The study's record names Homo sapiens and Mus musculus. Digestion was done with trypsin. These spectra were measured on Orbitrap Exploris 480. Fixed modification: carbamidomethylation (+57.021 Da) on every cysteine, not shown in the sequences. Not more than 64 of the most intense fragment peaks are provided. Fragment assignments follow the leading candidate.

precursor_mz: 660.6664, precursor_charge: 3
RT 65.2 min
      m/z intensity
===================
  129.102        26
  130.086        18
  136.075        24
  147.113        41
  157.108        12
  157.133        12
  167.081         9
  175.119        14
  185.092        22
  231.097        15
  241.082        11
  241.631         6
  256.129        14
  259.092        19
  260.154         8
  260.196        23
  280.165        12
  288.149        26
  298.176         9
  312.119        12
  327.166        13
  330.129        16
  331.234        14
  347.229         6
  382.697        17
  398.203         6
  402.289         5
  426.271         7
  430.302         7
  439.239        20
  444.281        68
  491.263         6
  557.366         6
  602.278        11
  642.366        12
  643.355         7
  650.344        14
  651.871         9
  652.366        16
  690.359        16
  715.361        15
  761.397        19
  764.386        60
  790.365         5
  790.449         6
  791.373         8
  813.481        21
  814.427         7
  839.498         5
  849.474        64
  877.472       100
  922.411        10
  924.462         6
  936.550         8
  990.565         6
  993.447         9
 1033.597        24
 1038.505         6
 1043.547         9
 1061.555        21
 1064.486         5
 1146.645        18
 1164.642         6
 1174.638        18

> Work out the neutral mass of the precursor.
The value is 1978.977 Da, the product of (m/z − 1.00728) and 3.

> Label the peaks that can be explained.
147.11 = y_1 +K | 331.23 = y_3 +IA | 491.26 = y_4 +C | 690.36 = y_6 +AQ | 761.40 = y_7 +A | 924.46 = y_8 +Y | 1038.51 = y_9 +N | 602.28 = b_5 | 715.36 = b_6 +L | 814.43 = b_7 +V | 129.10 = y_1-H2O | 130.09 = y_1-NH3 | 185.09 = b_3-H2O(2+) | 136.08 = immonium Y

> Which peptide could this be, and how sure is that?
KEENTLVQNYAAQCIAK
Probability: 98%
Alternative assignments: none in contention
Apparently also in the isolation window: RMPPPANLPSLK, 2+, precursor 660.88. Ions: 260.20 = y_2 | 288.15 = b_2 | 347.23 = y_3 | 444.28 = y_4 | 557.37 = y_5 | 650.34 = b_6 | 764.39 = b_7 | 839.50 = y_8 | 877.47 = b_8 | 936.55 = y_9 | 1033.60 = y_10 | 1061.56 = b_10 | 1164.64 = y_11 | 1174.64 = b_11